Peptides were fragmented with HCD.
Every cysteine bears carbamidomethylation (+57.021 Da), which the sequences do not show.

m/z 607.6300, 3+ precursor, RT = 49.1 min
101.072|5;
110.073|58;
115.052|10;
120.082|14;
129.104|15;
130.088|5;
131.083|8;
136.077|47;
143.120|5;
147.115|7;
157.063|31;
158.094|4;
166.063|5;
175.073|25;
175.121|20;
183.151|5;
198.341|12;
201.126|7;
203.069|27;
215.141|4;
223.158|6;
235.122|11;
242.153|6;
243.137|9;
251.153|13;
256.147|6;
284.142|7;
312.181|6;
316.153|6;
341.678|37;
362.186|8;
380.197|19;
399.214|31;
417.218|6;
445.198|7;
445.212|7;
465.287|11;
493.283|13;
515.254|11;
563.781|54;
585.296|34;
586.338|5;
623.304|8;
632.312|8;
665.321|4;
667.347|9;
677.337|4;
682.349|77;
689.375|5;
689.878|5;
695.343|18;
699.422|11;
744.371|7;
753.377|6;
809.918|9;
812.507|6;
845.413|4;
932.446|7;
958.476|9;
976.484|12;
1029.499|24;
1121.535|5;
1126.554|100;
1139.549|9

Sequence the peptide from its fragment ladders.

Since the precursor at m/z 607.6300 has charge 3+, its neutral mass is 1819.868 Da.

y ladder, read from the C-terminal end, beginning with water plus a proton (19.018):
y1 175.121: +156.103 = R
y2 312.181: +137.060 = H
y3 399.214: +87.033 = S
y4 585.296: +186.082 = W
y5 682.349: +97.053 = P
y6 845.413: +163.064 = Y
y7 932.446: +87.033 = S
y8 1029.499: +97.053 = P
y9 1126.554: +97.055 = P
Final y -> MH+: 694.32 = a stretch that the mass alone does not identify

b ladder as read from the N-terminus, with a proton (1.007) as the base:
b2 203.069: +202.062 = possibly A + M, or D + S
b3 316.153: +113.084 = L/I
b4 445.198: +129.045 = E
b6 695.343: +250.145 = possibly H + L/I
b(n) 976.484: +281.141 = a stretch that the mass alone does not identify
b(n) 1139.549: +163.065 = Y

These singly charged ions give only part of the sequence: [202.062]LE[250.145]PPSYPWSHR. L = Leu or Ile.

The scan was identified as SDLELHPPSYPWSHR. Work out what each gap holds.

202.062 Da is SD, whose residues add up to 202.059.
250.145 Da is LH, whose residues add up to 250.143.
Calculated mass 1819.864 Da; observed 1819.868 Da.

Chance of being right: 0.99
Peak identities:
110.073 imm(H)
136.077 imm(Y)
158.094 y(1)-NH3
175.073 a(2)
175.121 y(1)
203.069 b(2)
215.141 internal LE-CO
223.158 internal LH-CO
235.122 internal HP
243.137 internal LE
251.153 internal LH
284.142 y(4)-H2O^2
312.181 y(2)
316.153 b(3)
341.678 y(5)^2
362.186 internal ELH-H2O
380.197 internal ELH
399.214 y(3)
445.198 b(4)
445.212 internal PPSY
493.283 internal LELH
515.254 y(8)^2
563.781 y(9)^2
585.296 y(4)
623.304 y(10)-H2O^2
632.312 y(10)^2
665.321 y(5)-NH3
667.347 a(6)
677.337 b(6)-H2O
682.349 y(5)
695.343 b(6)
744.371 y(12)-H2O^2
753.377 y(12)^2
809.918 y(13)^2
845.413 y(6)
932.446 y(7)
958.476 b(9)-H2O
976.484 b(9)
1029.499 y(8)
1121.535 b(10)-H2O
1126.554 y(9)
1139.549 b(10)